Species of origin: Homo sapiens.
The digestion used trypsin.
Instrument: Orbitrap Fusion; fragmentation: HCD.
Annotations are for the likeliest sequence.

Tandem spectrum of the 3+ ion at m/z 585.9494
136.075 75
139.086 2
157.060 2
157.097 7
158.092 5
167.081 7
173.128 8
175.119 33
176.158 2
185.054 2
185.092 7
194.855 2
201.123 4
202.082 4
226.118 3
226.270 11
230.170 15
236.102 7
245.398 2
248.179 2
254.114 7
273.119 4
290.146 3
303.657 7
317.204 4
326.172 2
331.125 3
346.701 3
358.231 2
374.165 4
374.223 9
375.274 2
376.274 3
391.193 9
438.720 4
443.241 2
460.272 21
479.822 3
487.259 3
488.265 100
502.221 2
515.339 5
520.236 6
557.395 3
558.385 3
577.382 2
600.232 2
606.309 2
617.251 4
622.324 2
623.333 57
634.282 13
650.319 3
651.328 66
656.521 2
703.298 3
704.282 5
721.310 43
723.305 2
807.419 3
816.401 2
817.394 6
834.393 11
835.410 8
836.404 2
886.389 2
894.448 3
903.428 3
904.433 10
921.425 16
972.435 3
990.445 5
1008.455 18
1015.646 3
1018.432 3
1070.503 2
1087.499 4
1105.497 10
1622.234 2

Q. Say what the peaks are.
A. 175.119 is y1; 290.146 is y2; 391.193 is y3; 520.236 is y4; 634.282 is y5; 721.310 is y6; 834.393 is y7; 921.425 is y8; 1008.455 is y9; 317.204 is b1; 374.223 is b2; 488.265 is b3; 651.328 is b4; 835.410 is b6; 158.092 is y1-NH3; 273.119 is y2-NH3; 374.165 is y3-NH3; 502.221 is y4-H2O; 617.251 is y5-NH3; 703.298 is y6-H2O; 704.282 is y6-NH3; 990.445 is y9-H2O; 1087.499 is y10-H2O; 817.394 is b6-H2O; 904.433 is b7-H2O; 460.272 is a3; 623.333 is a4; 807.419 is a6; 157.097 is internal-PS-CO; 167.081 is internal-PS-H2O; 173.128 is internal-SL-CO; 185.092 is internal-PS; 201.123 is internal-SL; 202.082 is internal-SN; 331.125 is internal-SNE; 136.075 is immonium Y; 230.170 is intact tag

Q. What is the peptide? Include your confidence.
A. [TMT6plex]-SGNYPSSLSNETDR
Assignment confidence: 0.99
Alternative assignments: n/a

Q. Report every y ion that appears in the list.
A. y1, y2, y3, y4, y5, y6, y7, y8 and y9.

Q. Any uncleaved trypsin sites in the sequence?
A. Missed cleavages: none.

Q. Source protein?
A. LanC-like protein 2 (LANCL2, Q9NS86), residues 303 to 316.